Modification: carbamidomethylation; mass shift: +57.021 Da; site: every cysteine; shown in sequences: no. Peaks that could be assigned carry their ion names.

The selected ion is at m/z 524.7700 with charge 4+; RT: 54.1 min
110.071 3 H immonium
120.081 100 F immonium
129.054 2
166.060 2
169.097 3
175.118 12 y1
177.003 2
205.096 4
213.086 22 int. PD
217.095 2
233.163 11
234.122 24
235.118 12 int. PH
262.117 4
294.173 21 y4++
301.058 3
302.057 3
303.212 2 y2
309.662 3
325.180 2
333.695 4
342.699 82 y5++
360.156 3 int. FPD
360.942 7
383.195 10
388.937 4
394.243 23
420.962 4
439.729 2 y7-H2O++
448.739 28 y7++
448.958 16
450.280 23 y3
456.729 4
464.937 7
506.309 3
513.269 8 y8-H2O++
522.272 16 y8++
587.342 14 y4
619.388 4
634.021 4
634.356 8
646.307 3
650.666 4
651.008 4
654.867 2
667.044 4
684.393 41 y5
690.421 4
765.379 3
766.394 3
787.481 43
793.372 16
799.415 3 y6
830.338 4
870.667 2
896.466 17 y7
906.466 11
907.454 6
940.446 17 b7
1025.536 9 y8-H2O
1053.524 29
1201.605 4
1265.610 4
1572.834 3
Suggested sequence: (+43.01)-Q(+0.98)LTKMFFLFPDPHFKR [high]
Modifications: carbamylation on the N-terminus and deamidation on Q1
Precursor error: -9.7 ppm
Precursor neutral mass: 2095.051 Da
Residues the ladder does not order: Q1-F7

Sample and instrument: Sample from Homo sapiens. Method used for fragmentation: HCD.